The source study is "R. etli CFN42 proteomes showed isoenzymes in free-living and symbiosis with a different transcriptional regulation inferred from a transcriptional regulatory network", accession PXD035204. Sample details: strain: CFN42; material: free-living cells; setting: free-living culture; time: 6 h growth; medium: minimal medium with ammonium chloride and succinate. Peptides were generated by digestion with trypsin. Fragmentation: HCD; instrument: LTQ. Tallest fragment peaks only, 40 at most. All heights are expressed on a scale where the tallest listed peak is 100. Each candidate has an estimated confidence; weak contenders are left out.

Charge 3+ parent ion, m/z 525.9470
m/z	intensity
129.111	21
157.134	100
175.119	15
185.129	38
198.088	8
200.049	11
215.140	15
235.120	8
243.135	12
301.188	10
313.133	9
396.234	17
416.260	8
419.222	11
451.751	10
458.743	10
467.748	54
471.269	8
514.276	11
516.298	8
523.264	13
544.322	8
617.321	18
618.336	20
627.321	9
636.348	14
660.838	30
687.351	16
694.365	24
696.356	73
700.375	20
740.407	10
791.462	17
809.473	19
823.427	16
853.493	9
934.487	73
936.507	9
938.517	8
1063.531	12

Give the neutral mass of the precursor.
1574.819 Da, the result of (m/z minus 1.00728) times 3.

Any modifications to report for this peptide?
None.

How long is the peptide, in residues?
Residue count: 15.

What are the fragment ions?
157.134 (a2+) | 175.119 (y1+) | 185.129 (b2+) | 215.140 (internal LE-CO) | 235.120 (internal PH) | 243.135 (internal LE) | 419.222 (y7++) | 458.743 (y8-H2O++) | 467.748 (y8++) | 514.276 (y4+) | 523.264 (y9-H2O++) | 617.321 (y11++) | 660.838 (y12++) | 687.351 (y13-H2O++) | 696.356 (y13++) | 700.375 (y6+) | 934.487 (y8+) | 1063.531 (y9+)

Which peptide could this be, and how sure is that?
  AIASGLEPHSVHTTR 0.99

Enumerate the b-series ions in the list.
b2.